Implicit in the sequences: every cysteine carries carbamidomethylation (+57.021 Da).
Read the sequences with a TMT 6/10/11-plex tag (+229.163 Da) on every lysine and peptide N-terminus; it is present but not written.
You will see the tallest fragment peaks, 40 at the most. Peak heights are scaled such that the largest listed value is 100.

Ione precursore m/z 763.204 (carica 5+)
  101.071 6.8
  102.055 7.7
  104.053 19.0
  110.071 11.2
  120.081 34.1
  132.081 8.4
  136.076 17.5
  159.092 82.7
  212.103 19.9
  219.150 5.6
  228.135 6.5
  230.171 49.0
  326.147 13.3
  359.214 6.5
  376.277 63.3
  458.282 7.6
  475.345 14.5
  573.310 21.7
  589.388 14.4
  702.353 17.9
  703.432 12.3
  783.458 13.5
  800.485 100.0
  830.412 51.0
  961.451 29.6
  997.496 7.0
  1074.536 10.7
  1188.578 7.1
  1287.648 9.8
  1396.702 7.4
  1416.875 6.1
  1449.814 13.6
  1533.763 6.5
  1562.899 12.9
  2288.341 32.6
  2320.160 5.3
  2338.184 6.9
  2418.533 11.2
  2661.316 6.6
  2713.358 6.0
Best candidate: EVDEQMLNVQNKNSSYFVEWIPNNVK, probability 0.99
Molecular formula: C162[13C]12H270N39[15N]3O51S
Bond coverage: 16 of 25
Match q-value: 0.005
Neutral mass: 3810.984 Da
Peak assignments:
* 101.071 = Q immonium
* 102.055 = E immonium
* 104.053 = M immonium
* 120.081 = F immonium
* 136.076 = Y immonium
* 159.092 = W immonium
* 212.103 = int(PN)
* 228.135 = int(LN)
* 230.171 = intact tag
* 326.147 = int(PNN)
* 359.214 = b1
* 376.277 = y1
* 458.282 = b2
* 475.345 = y2
* 573.310 = b3
* 589.388 = y3
* 702.353 = b4
* 703.432 = y4
* 783.458 = y5-NH3
* 800.485 = y5
* 830.412 = b5
* 961.451 = b6
* 1074.536 = b7
* 1188.578 = b8
* 1287.648 = b9
* 2320.160 = b16-H2O
* 2338.184 = b16
* 2713.358 = b19

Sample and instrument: Origin (species): Homo sapiens. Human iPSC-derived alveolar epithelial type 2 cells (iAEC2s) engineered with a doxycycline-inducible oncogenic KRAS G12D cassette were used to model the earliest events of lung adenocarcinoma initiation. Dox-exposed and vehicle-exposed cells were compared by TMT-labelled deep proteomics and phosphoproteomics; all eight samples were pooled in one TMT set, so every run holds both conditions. Recorded for this sample: strain: iPSC line with NKX2-1 GFP and SFTPC tdTomato reporters; material: iPSC-derived alveolar epithelial type 2 cells; genotype: doxycycline-inducible KRAS G12D in AAVS1; extract: whole proteome; tmt mix: doxycycline vs vehicle. Proteolysis was carried out with trypsin. Measurements were performed with Q Exactive HF-X as the instrument. Where isotope peaks gave a fragment's charge, it was converted to its singly charged m/z.